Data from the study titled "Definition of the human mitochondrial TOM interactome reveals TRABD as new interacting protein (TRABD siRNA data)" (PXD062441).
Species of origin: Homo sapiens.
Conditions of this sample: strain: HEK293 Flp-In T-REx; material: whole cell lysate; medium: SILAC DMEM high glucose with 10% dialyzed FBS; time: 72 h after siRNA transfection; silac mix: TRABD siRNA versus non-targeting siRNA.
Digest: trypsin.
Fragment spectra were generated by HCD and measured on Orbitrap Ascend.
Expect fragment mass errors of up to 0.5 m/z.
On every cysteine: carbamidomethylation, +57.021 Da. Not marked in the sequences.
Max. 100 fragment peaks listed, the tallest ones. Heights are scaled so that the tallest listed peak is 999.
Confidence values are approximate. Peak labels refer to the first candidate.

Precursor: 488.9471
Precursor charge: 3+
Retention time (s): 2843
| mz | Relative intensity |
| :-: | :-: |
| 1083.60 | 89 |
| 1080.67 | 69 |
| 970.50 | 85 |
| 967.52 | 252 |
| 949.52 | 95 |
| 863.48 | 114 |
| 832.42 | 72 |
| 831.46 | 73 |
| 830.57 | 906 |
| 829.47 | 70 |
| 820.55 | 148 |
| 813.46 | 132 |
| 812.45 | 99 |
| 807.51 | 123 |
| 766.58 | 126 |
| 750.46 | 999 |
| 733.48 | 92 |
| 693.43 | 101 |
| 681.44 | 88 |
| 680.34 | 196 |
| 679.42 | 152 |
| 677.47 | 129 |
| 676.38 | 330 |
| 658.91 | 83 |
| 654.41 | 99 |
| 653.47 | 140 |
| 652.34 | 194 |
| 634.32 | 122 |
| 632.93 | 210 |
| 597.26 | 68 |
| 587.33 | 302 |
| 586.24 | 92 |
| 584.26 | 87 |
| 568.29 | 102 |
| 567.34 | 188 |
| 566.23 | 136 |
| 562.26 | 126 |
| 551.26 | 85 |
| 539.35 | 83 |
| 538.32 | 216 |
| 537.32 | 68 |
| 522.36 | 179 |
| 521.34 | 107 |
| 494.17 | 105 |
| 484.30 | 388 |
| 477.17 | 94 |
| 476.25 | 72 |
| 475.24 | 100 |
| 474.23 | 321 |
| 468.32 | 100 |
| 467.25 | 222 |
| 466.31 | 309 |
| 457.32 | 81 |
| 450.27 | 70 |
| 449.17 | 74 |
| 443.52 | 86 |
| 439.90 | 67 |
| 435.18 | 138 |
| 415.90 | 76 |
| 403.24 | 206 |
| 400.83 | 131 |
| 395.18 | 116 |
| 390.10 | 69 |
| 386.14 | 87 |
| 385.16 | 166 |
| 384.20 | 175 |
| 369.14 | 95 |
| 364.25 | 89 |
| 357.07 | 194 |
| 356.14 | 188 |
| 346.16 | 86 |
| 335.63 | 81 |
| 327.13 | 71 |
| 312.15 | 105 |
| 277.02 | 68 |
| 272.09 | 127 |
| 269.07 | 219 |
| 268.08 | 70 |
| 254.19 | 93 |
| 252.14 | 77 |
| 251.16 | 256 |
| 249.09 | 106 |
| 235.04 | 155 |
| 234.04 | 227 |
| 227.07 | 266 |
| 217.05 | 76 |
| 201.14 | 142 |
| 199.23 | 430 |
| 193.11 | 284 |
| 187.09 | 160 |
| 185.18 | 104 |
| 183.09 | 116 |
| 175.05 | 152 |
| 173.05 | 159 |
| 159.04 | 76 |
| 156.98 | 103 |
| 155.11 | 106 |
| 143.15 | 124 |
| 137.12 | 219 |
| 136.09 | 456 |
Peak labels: y(1) = 155.11 | y(2) = 269.07 | y(6) = 733.48 | y(7) = 830.57 | y(7)++ = 415.90 | y(8) = 967.52 | y(8)++ = 484.30 | y(9) = 1080.67 | y(10)++ = 597.26 | y(11)++ = 632.93 | y(12)++ = 676.38 | b(2) = 201.14 | b(3) = 272.09 | b(10) = 1083.60 | y(2)-H2O = 251.16 | y(3)-H2O = 364.25 | b(2)-H2O = 183.09 | b(3)-H2O = 254.19 | a(2) = 173.05 | Imm-Y = 136.09 | y(7) 13C = 831.46
First choice: ISAILHPSTYLNK(+8.01) (prob. 99%)
Calculated mass: 1463.8228 Da | Precursor mass error: -2.2 ppm | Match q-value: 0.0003 | Protein: WD repeat-containing protein 36 (WDR36, Q8NI36) | Position in protein: 151-163 | Observed mass: 1463.819 Da | Residues whose order the peaks leave open: S8-Y10